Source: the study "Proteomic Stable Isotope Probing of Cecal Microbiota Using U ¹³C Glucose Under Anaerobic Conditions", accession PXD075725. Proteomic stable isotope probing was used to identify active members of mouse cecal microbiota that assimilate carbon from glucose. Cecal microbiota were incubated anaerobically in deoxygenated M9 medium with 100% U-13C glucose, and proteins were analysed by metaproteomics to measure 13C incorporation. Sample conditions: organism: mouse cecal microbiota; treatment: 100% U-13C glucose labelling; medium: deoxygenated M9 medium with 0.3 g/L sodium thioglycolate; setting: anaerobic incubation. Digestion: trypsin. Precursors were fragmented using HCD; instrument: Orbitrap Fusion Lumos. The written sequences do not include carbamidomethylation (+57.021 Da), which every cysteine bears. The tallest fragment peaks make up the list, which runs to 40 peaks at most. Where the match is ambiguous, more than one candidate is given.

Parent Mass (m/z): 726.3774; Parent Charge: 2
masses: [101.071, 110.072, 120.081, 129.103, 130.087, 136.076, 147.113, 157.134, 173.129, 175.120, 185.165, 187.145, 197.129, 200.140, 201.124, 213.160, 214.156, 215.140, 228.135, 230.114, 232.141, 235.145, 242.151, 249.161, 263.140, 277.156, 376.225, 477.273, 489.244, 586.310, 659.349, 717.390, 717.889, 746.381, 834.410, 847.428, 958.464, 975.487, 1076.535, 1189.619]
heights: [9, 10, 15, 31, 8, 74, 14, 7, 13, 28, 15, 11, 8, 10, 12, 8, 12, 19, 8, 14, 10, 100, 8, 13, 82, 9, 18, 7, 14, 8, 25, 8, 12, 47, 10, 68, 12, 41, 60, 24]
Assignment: VYLTQTSGLNAER (near certain, 99%)
Chemical formula: C62H102N18O22
Monoisotopic mass: 1450.7416 Da
Explained intensity: 78%
Bond coverage: 8 of 12
Measured neutral mass: 1450.740 Da
Specificity: one end was not made by the enzyme
Residues the ladder does not order: V1-Y2, G8-L9, N10-E12
Peak annotations: {"101.071": "imm(Q)", "136.076": "imm(Y)", "175.120": "y1", "187.145": "internal LT-CO", "197.129": "internal LT-H2O", "200.140": "internal LN-CO", "215.140": "internal LT", "228.135": "internal LN", "230.114": "internal TQ", "235.145": "a2", "249.161": "internal YL-CO", "263.140": "b2", "277.156": "internal YL", "376.225": "b3", "477.273": "b4", "489.244": "y4", "586.310": "y11-H2O++", "659.349": "y6", "746.381": "y7", "847.428": "y8", "958.464": "y9-NH3", "975.487": "y9", "1076.535": "y10", "1189.619": "y11"}